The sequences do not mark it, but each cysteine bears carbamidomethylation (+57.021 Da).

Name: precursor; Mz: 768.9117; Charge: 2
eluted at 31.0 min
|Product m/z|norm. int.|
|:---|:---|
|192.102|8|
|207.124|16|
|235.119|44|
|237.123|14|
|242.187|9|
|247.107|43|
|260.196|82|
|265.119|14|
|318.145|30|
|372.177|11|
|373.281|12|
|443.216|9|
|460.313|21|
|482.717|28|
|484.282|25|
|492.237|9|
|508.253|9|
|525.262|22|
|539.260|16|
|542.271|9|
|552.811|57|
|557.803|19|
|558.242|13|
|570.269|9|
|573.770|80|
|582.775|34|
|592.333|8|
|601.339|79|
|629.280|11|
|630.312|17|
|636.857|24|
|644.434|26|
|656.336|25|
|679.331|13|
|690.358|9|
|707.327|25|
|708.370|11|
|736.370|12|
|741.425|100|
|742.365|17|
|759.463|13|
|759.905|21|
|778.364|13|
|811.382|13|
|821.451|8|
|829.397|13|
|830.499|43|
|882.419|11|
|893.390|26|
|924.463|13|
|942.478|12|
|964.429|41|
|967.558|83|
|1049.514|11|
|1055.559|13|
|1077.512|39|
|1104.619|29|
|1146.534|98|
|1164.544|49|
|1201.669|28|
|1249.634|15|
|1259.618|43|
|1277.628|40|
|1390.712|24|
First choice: YTAPHHADAISIIK - almost certain, 99%
Modified residues: none
Elemental formula: C70H109N19O20
Theoretical neutral mass: 1535.8096 Da
Precursor mass error: -0.5 ppm
Share of listed intensity explained: 81%
Bond coverage: 12 of 13
Protein match: methylcrotonoyl-CoA carboxylase (CTHT_0013320, G0S1E6)
Protein's organism: Chaetomium thermophilum
Observed mass: 1535.809 Da
Cleavage: one end was not made by the enzyme
Order taken from the database: Y1-T2
What each peak is:
m/z 207.124: int PH-CO
m/z 235.119: int PH
m/z 237.123: a2+
m/z 242.187: y2-H2O+
m/z 247.107: b2-H2O+
m/z 260.196: y2+
m/z 265.119: b2+
m/z 318.145: b3-H2O+
m/z 372.177: int PHH
m/z 373.281: y3+
m/z 443.216: int APHH
m/z 460.313: y4+
m/z 482.717: b9++
m/z 484.282: y9++
m/z 539.260: b10++
m/z 542.271: a5+
m/z 552.811: y10++
m/z 558.242: int PHHAD
m/z 570.269: b5+
m/z 573.770: b11-H2O++
m/z 582.775: b11++
m/z 592.333: y11-H2O++
m/z 601.339: y11++
m/z 629.280: int PHHADA
m/z 630.312: b12-H2O++
m/z 636.857: y12++
m/z 644.434: y6+
m/z 679.331: a6+
m/z 707.327: b6+
m/z 759.463: y7+
m/z 759.905: precursor-H2O++
m/z 778.364: b7+
m/z 830.499: y8+
m/z 893.390: b8+
m/z 964.429: b9+
m/z 967.558: y9+
m/z 1049.514: a10+
m/z 1077.512: b10+
m/z 1104.619: y10+
m/z 1146.534: b11-H2O+
m/z 1164.544: b11+
m/z 1201.669: y11+
m/z 1249.634: a12+
m/z 1259.618: b12-H2O+
m/z 1277.628: b12+
m/z 1390.712: b13+

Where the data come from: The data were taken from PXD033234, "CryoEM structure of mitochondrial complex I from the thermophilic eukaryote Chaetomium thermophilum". The sample was sourced from Thermochaetoides thermophila. Mitochondrial complex I was purified from the thermophilic fungus Chaetomium thermophilum for a cryo-EM structure study. A single proteomic run checks the protein composition of the purified complex. Conditions of this sample: material: purified mitochondrial complex I. Proteins were digested with trypsin. Acquired on Orbitrap Fusion Lumos with HCD.